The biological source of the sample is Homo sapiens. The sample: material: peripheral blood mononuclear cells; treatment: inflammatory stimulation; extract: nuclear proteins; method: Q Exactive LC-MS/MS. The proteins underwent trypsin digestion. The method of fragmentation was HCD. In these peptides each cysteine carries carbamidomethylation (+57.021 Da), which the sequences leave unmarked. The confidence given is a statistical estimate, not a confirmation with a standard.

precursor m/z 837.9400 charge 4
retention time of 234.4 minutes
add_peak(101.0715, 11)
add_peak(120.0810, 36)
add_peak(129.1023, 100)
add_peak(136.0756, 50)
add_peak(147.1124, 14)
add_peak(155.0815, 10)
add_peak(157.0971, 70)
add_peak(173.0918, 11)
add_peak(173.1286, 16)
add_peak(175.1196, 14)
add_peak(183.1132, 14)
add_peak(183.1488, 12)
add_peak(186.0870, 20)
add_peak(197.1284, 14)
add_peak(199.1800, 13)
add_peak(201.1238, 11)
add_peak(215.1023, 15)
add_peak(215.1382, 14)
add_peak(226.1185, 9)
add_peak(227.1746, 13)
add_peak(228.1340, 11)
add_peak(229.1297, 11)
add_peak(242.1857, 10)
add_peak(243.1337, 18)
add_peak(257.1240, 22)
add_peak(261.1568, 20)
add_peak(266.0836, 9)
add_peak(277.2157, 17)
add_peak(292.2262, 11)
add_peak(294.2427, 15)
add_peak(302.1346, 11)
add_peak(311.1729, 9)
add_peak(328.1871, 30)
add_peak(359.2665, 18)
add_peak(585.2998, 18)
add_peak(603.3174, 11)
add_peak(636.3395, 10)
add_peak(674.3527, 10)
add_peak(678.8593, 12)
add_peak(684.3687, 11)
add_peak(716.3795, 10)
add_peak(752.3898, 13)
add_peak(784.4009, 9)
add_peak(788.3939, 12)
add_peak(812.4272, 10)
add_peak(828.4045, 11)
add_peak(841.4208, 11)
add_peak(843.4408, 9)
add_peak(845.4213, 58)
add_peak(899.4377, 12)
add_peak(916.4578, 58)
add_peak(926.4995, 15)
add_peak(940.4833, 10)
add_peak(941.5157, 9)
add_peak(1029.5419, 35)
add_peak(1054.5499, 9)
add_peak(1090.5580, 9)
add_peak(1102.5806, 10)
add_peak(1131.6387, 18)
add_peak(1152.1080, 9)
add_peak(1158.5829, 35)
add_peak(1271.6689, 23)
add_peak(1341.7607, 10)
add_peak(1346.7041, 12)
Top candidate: IGVGAPVYM[Oxidation]AAVLEYLTAEILELAGNAARDNK (0.85); or other (0.15)
PTMs: oxidation on M9; Elemental formula: C149H242N38O47S; Theoretical neutral mass: 3347.7435 Da; Mass error: -3.8 ppm; Intensity explained: 48%; Cleavages seen: 13 of 31; Protein: Core histone macro-H2A.1 (MACROH2A1, O75367); Position in protein: 41-72; Protein's organism: Homo sapiens; Measured neutral mass: 3347.731 Da
What each peak is:
* 147.1124 = y1
* 261.1568 = y2
* 603.3174 = y5
* 674.3527 = y6
* 788.3939 = y7
* 845.4213 = y8
* 916.4578 = y9
* 1029.5419 = y10
* 1158.5829 = y11
* 1271.6689 = y12
* 636.3395 = y12++
* 843.4408 = y16++
* 1102.5806 = y20++
* 1152.1080 = y21++
* 129.1023 = y1-H2O
* 899.4377 = y9-NH3
* 684.3687 = y13-NH3++
* 784.4009 = y15-NH3++
* 242.1857 = a3
* 226.1185 = int. GAP
* 228.1340 = int. VGA
* 257.1240 = int. NAA
* 302.1346 = int. TAE
* 136.0756 = immonium Y